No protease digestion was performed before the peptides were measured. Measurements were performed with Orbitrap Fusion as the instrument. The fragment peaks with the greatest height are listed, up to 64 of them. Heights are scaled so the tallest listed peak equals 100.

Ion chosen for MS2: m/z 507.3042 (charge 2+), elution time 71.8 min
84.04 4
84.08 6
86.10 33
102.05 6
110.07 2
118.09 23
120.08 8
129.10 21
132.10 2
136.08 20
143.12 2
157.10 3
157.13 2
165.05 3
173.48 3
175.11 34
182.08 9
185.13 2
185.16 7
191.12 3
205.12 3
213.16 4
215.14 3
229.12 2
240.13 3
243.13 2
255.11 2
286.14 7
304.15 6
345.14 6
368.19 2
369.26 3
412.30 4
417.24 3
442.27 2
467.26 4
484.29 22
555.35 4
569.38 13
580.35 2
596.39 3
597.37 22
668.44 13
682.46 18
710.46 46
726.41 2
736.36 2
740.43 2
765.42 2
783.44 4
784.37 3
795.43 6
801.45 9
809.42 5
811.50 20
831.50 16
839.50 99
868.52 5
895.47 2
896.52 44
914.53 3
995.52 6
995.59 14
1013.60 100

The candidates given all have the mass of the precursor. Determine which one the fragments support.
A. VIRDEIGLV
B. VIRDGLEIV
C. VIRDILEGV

C. b and y ions with a match: 9 for A, 8 for B and 13 for C.

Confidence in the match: secure
Labelled peaks:
Imm-E-H2O 84.04
Imm-L/I 86.10
Imm-E 102.05
y1 118.09
y2-H2O 157.10
y2 175.11
a2 185.16
b2 213.16
internal-LE-CO 215.14
internal-DI 229.12
internal-LE 243.13
y3-H2O 286.14
y3 304.15
b3 369.26
y4 417.24
b4-NH3 467.26
b4 484.29
a5 569.38
b5-NH3 580.35
b5 597.37
a6 682.46
b6 710.46
y7-H2O 783.44
y7 801.45
a7 811.50
b7 839.50
a8 868.52
b8 896.52
y8 914.53
prec 1013.60